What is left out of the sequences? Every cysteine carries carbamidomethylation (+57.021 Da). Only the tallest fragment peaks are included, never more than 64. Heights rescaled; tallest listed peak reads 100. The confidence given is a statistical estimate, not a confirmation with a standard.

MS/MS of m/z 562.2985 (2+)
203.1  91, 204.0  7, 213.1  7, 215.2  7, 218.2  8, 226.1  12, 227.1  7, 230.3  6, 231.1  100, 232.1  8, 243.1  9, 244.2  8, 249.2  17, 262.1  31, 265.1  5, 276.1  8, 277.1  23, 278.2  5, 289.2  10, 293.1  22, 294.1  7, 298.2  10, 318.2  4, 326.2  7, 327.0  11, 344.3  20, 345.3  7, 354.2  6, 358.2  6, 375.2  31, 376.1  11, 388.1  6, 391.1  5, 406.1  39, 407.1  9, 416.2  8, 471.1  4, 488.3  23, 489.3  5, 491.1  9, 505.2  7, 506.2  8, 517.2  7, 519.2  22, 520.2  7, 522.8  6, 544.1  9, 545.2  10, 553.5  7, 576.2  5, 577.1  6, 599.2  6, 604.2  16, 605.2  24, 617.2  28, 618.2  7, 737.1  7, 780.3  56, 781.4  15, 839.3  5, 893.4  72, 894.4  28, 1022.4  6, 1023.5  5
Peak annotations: 203.1 (a2+), 213.1 (b2-H2O+), 231.1 (b2+), 262.1 (y2+), 326.2 (b3-H2O+), 344.3 (b3+), 358.2 (y3-NH3+), 375.2 (y3+), 376.1 (y3+ isotope), 488.3 (y4+), 553.5 (prec-H2O++), 599.2 (y5-H2O+), 617.2 (y5+), 780.3 (y6+), 781.4 (y6+ isotope), 893.4 (y7+), 894.4 (y7+ isotope)
Proposed peptide: TELYEIIDK
Chance of being right: 99%
Calculated mass: 1122.5809 Da
Mass error: +1.4 ppm
Intensity explained: 55%
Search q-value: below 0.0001
Protein: Uncharacterized protein (zpcQ, S5DTN8)
Precursor neutral mass: 1122.582 Da
Order taken from the database: T1-E2, D8-K9

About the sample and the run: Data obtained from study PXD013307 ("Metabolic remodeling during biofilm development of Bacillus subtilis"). The origin of the sample is Bacillus subtilis subsp. subtilis NCIB 3610 = ATCC 6051 = DSM 10. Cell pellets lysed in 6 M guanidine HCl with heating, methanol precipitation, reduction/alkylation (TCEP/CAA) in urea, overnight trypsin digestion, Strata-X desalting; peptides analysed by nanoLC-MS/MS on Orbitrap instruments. Conditions of this sample: strain: NCIB 3610; material: pellicle biofilm cells; time: 28 h. The proteins had been digested by trypsin. Fragmentation type: HCD. The fragment scans are low resolution (about ±0.5 m/z).